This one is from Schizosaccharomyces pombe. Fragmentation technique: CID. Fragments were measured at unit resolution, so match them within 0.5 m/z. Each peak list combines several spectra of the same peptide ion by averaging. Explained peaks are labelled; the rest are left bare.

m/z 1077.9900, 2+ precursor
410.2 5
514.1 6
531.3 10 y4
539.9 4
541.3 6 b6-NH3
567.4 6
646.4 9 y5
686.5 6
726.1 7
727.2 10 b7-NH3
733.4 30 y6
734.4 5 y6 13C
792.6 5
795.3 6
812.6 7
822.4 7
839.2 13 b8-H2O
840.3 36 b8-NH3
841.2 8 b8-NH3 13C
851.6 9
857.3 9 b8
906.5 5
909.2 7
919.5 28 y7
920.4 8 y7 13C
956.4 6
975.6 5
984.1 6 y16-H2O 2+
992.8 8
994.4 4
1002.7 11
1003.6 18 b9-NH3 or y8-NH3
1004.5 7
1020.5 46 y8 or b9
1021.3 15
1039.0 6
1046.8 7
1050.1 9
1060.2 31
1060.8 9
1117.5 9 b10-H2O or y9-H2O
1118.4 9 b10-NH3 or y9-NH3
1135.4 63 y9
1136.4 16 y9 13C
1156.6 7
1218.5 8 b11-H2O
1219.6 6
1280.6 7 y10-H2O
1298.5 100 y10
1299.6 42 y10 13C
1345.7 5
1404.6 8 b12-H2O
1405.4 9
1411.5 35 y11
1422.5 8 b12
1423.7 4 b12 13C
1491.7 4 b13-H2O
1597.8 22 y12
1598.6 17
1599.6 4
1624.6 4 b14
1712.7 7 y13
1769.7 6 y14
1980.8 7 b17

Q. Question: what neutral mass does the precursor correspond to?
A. It is 2153.965 Da, since (m/z − 1.00728) × 2 gives that value.

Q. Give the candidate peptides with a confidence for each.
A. LGNTGDWIYDTWSDNELR
Confidence: 99%

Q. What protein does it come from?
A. Stress response protein ish1 (ish1, Q9Y7X6), residues 179 to 196.

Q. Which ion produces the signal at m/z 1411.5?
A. For m/z 1411.5, the assignment is y11: the last 11 residues (IYDTWSDNELR), charge 1+.

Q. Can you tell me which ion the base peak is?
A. The peak at m/z 1298.5 is y10: the last 10 residues (YDTWSDNELR), charge 1+.

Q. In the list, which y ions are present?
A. y4, y5, y6, y7, y9, y10, y11, y12, y13 and y14.